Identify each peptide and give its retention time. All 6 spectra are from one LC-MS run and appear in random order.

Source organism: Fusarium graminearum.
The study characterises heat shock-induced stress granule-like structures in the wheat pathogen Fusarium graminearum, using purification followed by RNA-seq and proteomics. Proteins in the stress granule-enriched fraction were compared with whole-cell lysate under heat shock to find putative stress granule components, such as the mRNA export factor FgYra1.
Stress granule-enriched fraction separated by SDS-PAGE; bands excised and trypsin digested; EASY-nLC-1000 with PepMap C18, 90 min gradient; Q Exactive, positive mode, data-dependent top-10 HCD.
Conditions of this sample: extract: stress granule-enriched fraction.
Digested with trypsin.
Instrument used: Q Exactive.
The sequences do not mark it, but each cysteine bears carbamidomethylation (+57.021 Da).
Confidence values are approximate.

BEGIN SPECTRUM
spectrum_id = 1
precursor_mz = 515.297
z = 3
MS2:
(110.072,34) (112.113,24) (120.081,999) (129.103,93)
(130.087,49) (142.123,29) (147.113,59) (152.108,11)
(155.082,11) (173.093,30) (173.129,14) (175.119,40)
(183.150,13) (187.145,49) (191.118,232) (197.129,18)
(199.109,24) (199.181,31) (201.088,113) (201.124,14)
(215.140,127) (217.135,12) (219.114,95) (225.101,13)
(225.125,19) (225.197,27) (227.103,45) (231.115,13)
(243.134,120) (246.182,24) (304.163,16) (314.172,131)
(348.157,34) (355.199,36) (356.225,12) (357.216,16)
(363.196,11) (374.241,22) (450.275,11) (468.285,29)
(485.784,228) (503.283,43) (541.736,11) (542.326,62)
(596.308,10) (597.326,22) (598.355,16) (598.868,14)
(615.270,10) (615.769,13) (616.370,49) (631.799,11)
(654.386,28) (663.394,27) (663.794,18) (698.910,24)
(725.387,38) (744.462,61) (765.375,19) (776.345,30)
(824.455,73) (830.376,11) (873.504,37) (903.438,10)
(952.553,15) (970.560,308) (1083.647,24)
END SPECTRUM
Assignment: FAELLPEKIEQVK, firm, 99%
Labelled peaks:
120.081 immonium F
129.103 y1-H2O
130.087 y1-NH3
147.113 y1
173.093 int(AE-CO)
191.118 a2
199.109 int(PE-CO)
201.088 int(AE)
215.140 int(EL-CO)
219.114 b2
225.125 int(EL-H2O)
227.103 int(PE)
243.134 int(EL)
246.182 y2
314.172 int(AEL)
348.157 b3
355.199 int(PEK)
357.216 y3-NH3
374.241 y3
468.285 int(LPEK)
485.784 y8^2+
503.283 y4
542.326 y9^2+
597.326 int(PEKIE)
598.355 y5-H2O
598.868 y10^2+
616.370 y5
654.386 y11-H2O^2+
663.394 y11^2+
698.910 y12^2+
725.387 int(PEKIEQ)
744.462 y6
873.504 y7
952.553 y8-H2O
970.560 y8
1083.647 y9
Recorded at 44.1 min

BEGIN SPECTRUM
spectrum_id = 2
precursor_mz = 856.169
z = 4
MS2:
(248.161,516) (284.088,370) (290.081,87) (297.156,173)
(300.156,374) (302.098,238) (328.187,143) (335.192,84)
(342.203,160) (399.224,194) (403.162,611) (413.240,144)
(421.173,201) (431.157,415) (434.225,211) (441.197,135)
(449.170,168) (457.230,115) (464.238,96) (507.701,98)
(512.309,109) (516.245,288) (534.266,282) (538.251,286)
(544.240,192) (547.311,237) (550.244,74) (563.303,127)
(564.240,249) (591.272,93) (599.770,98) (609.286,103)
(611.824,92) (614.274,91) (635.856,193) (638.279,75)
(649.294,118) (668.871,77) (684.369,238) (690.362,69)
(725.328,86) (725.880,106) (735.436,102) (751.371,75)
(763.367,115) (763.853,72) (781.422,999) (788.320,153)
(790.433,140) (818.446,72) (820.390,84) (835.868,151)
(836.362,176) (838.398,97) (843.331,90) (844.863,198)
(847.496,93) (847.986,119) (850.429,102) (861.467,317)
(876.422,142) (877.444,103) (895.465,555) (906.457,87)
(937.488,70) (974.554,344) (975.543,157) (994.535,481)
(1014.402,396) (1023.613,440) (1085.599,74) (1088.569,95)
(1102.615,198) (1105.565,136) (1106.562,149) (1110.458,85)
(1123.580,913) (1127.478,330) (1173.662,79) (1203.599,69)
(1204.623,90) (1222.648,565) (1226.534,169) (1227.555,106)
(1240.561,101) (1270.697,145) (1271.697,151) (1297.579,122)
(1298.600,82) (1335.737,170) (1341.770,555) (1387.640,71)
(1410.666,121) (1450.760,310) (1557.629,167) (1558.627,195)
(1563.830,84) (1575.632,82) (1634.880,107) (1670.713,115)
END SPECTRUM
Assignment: EGDFICESVHETGNLVAIDLVEVNPHLADTK, firm, 99%
Labelled peaks:
248.161 y2
284.088 b3-H2O
290.081 int(CE)
300.156 int(AID)
302.098 b3
328.187 int(DLV)
342.203 int(IDL)
399.224 int(VAID)
403.162 int(ICE)
413.240 int(AIDL)
421.173 a4
431.157 b4-H2O
434.225 y4
449.170 b4
457.230 int(DLVE)
534.266 int(PHLAD)
544.240 b5-H2O
547.311 y5
611.824 y11^2+
684.369 y6
725.880 y13^2+
781.422 y7
788.320 b14^2+
835.868 b15-H2O^2+
836.362 b15-NH3^2+
844.863 b15^2+
877.444 y8-H2O
895.465 y8
994.535 y9
1105.565 y10-H2O
1106.562 y10-NH3
1123.580 y10
1204.623 y11-H2O
1222.648 y11
1335.737 y12
1450.760 y13
1557.629 b14-H2O
1558.627 b14-NH3
1563.830 y14
1575.632 b14
1634.880 y15
1670.713 b15-H2O
Recorded at 62.5 min

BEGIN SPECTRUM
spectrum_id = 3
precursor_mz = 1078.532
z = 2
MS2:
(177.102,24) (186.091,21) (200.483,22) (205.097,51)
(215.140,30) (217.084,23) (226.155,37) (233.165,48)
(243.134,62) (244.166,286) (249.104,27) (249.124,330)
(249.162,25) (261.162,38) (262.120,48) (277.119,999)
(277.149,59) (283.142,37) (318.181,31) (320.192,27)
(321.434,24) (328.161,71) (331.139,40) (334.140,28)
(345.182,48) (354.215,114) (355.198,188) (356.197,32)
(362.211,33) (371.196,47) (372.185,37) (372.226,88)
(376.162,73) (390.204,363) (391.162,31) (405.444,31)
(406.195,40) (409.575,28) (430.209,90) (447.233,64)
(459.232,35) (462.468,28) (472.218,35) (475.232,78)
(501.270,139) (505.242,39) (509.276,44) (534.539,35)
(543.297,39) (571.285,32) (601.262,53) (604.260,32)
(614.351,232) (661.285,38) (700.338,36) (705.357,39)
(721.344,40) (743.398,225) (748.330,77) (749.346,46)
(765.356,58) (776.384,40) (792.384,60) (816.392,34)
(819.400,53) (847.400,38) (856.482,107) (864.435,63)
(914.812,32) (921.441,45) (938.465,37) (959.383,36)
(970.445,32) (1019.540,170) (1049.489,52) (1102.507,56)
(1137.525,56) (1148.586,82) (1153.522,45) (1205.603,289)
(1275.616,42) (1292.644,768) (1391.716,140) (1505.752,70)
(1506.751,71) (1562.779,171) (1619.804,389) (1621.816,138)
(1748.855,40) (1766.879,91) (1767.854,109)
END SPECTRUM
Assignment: FELFGGNVSGEYLELEQPK, firm, 99%
Labelled peaks:
177.102 int(FG-CO)
205.097 int(FG)
215.140 int(EL-CO)
226.155 y2-H2O
233.165 int(LF-CO)
243.134 int(EL)
244.166 y2
249.124 a2
261.162 int(LF)
262.120 int(FGG)
277.119 b2
318.181 int(LFG)
328.161 int(GGNV)
354.215 y3-H2O
355.198 y3-NH3
362.211 a3
371.196 int(LEQ)
372.226 y3
376.162 int(FGGN)
390.204 b3
501.270 y4
614.351 y5
743.398 y6
748.330 b7-NH3
765.356 b7
847.400 b8-NH3
856.482 y7
864.435 b8
1019.540 y8
1137.525 b11
1148.586 y9
1205.603 y10
1275.616 y11-NH3
1292.644 y11
1391.716 y12
1505.752 y13
1506.751 y13 iso1
1562.779 y14
1619.804 y15
1748.855 y16-H2O
1766.879 y16
Recorded at 60.1 min

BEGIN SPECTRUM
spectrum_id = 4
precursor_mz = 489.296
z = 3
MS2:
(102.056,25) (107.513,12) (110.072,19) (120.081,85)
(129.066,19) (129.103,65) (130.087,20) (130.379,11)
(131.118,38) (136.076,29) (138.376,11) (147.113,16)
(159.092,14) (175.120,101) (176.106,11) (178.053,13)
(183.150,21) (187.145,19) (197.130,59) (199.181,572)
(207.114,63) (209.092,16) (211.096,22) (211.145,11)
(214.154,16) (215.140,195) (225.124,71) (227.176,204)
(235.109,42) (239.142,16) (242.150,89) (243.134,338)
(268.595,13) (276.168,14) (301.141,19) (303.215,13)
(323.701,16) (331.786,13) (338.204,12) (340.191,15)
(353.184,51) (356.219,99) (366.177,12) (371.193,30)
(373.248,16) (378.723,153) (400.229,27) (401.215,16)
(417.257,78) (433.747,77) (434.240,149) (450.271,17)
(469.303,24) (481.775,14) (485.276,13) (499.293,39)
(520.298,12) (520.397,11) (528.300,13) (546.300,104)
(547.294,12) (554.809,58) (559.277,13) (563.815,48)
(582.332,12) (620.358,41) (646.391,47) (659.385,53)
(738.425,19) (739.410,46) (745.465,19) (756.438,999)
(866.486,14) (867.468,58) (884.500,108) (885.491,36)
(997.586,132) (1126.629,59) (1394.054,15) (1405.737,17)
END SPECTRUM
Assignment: LLIELQPLENKR, firm, 99%
Labelled peaks:
102.056 immonium E
175.120 y1
183.150 int(PL-CO)
199.181 a2
211.145 int(PL)
214.154 int(LQ-CO)
215.140 int(IE-CO)
225.124 int(IE-H2O)
227.176 b2
242.150 int(LQ)
243.134 int(IE)
303.215 y2
353.184 int(ELQ-H2O)
356.219 int(LIE)
371.193 int(ELQ)
378.723 y6^2+
400.229 y3-NH3
417.257 y3
433.747 y7-H2O^2+
434.240 y7-NH3^2+
469.303 b4
485.276 int(LENK)
499.293 y8^2+
546.300 y4
554.809 y9-H2O^2+
563.815 y9^2+
620.358 y10^2+
646.391 b11^2+
659.385 y5
738.425 y6-H2O
739.410 y6-NH3
756.438 y6
866.486 y7-H2O
867.468 y7-NH3
884.500 y7
997.586 y8
1126.629 y9
Recorded at 47.3 min

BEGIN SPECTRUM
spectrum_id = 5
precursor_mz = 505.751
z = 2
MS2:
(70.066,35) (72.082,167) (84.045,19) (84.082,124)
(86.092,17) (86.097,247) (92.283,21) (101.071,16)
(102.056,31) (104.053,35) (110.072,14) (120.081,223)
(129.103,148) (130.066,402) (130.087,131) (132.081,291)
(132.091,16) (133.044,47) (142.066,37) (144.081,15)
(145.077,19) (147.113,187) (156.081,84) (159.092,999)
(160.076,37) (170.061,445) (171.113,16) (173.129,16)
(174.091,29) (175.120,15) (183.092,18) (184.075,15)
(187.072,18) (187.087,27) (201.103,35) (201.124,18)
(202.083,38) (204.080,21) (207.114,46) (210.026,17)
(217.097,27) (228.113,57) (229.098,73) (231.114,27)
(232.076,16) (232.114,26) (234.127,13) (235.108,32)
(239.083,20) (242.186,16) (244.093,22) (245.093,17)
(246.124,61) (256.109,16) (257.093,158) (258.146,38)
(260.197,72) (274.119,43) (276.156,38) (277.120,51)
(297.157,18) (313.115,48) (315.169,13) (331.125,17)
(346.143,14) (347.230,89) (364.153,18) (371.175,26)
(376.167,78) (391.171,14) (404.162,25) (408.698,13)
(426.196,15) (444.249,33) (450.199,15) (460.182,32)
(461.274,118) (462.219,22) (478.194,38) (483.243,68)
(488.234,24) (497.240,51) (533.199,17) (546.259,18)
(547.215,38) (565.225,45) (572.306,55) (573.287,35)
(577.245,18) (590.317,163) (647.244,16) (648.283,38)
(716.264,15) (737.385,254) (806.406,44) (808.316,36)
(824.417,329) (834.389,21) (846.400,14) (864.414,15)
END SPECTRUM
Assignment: WSFENSLK, firm, 99%
Labelled peaks:
84.045 immonium E-H2O
84.082 immonium K-NH3
86.097 immonium L/I
102.056 immonium E
120.081 immonium F
129.103 y1-H2O
130.087 y1-NH3
147.113 y1
159.092 immonium W
173.129 int(SL-CO)
201.124 int(SL)
202.083 int(NS)
207.114 int(SF-CO)
217.097 int(SF-H2O)
235.108 int(SF)
242.186 y2-H2O
244.093 int(EN)
246.124 a2
256.109 b2-H2O
260.197 y2
274.119 b2
277.120 int(FE)
297.157 int(NSL-H2O)
313.115 int(ENS-H2O)
315.169 int(NSL)
331.125 int(ENS)
346.143 int(SFE-H2O)
347.230 y3
364.153 int(SFE)
444.249 y4-NH3
461.274 y4
478.194 int(SFEN)
497.240 prec-NH3^2+
572.306 y5-H2O
573.287 y5-NH3
590.317 y5
647.244 b5-NH3
737.385 y6
806.406 y7-H2O
824.417 y7
Recorded at 42.0 min

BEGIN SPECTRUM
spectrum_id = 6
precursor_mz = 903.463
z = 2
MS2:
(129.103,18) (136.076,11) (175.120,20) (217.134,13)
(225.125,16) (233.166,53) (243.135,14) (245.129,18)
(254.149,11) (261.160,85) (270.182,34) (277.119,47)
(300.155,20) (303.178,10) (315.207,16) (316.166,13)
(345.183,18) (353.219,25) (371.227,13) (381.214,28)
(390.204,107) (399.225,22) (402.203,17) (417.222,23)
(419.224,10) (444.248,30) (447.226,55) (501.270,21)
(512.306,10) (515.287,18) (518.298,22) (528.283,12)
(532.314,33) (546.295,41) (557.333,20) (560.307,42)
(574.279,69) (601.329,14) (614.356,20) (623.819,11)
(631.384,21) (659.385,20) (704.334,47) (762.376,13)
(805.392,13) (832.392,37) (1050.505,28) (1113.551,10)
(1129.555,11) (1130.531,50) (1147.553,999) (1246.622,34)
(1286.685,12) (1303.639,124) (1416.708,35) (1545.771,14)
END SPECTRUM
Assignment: LFELGVPFAQGTENQR, firm, 99%
Labelled peaks:
175.120 y1
217.134 int(PF-CO)
225.125 int(EL-H2O)
233.166 a2
243.135 int(EL)
245.129 int(PF)
254.149 int(GVP)
261.160 b2
270.182 int(LGV)
277.119 int(FE)
300.155 int(ELG)
303.178 y2
316.166 int(PFA)
390.204 b3
399.225 int(ELGV)
417.222 y3
447.226 int(FELG)
532.314 a5
560.307 b5
574.279 y10^2+
623.819 y11^2+
631.384 a6
659.385 b6
704.334 y6
832.392 y7
1050.505 y9
1129.555 y10-H2O
1130.531 y10-NH3
1147.553 y10
1246.622 y11
1303.639 y12
1545.771 y14
Recorded at 56.6 min